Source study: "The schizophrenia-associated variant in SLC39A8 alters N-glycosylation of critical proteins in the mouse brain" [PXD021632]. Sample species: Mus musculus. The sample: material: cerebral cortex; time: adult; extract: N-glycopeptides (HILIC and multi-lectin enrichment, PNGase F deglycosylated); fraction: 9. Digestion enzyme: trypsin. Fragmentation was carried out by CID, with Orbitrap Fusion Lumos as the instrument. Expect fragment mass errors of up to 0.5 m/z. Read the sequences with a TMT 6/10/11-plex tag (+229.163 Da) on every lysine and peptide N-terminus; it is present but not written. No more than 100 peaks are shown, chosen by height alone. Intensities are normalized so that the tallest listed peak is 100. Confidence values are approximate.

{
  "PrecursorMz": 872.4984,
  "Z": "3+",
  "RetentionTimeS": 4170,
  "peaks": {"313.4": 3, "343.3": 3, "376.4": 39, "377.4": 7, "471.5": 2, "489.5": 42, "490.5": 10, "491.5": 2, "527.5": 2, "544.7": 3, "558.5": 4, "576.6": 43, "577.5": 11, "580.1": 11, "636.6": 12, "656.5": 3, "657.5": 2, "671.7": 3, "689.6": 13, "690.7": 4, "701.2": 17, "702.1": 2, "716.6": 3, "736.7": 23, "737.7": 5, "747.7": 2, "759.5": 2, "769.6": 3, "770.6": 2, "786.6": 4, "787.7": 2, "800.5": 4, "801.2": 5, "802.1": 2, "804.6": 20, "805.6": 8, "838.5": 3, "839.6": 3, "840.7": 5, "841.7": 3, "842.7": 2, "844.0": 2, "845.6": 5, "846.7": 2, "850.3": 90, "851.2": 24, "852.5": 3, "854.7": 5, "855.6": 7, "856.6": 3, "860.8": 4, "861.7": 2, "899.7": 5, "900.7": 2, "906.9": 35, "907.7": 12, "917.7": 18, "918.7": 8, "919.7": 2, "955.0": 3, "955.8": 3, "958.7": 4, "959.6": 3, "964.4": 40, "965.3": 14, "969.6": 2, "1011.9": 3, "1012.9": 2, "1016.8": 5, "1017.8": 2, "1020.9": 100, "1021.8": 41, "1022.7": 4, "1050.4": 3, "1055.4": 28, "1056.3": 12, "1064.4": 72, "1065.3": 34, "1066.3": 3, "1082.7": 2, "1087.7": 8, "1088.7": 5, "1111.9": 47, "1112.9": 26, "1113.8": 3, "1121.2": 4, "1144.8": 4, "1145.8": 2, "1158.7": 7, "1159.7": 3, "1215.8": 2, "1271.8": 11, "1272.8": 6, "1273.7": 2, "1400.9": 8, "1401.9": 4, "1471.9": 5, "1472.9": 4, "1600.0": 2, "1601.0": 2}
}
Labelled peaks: y_1+ = 376.4, y_2+ = 489.5, y_3+ = 576.6, y_4+ = 689.6, y_5+ = 804.6, y_6+ = 917.7, y_7+ = 1016.8, y_8+ = 1144.8, y_9+ = 1215.8, b_1+ = 343.3, b_6+ = 716.6, b_7+ = 845.6, b_8+ = 958.7, b_9+ = 1087.7, b_10+ = 1158.7, b_10++ = 580.1, b_11+ = 1271.8, b_11++ = 636.6, b_12+ = 1400.9, b_12++ = 701.2, b_13+ = 1471.9, b_13++ = 736.7, b_14+ = 1600.0, b_15++ = 850.3, b_16++ = 906.9, b_17++ = 964.4, b_18++ = 1020.9, b_19++ = 1064.4, y_2-H2O+ = 471.5, y_3-H2O+ = 558.5, y_4-H2O+ = 671.7, y_5-H2O+ = 786.6, y_6-H2O+ = 899.7, b_19-H2O++ = 1055.4, b_20-H2O++ = 1111.9, y_1+ iso1 = 377.4, y_2+ iso1 = 490.5, y_3+ iso1 = 577.5, y_4+ iso1 = 690.7, y_5-H2O+ iso1 = 787.7, y_5+ iso1 = 805.6, b_7+ iso1 = 846.7, y_6+ iso1 = 918.7, b_8+ iso1 = 959.6, y_7+ iso1 = 1017.8, b_9+ iso1 = 1088.7, y_8+ iso1 = 1145.8, b_10+ iso1 = 1159.7, b_11+ iso1 = 1272.8, b_12+ iso1 = 1401.9, b_13+ iso1 = 1472.9, b_14+ iso1 = 1601.0
Ranked matches: {"ISASGAELEALEAQVLN[+0.9840]LSLK": "very strong"}
Modified residues: deamidation on N17
Elemental formula: C110[13C]8H201N25[15N]2O38
Precursor mass error: -3.9 ppm
Explained intensity: 74%
Backbone bonds with an ion: 16 of 20
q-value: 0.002
Species: Mus musculus
Measured neutral mass: 2614.473 Da
Residues whose order the peaks leave open: S2-A6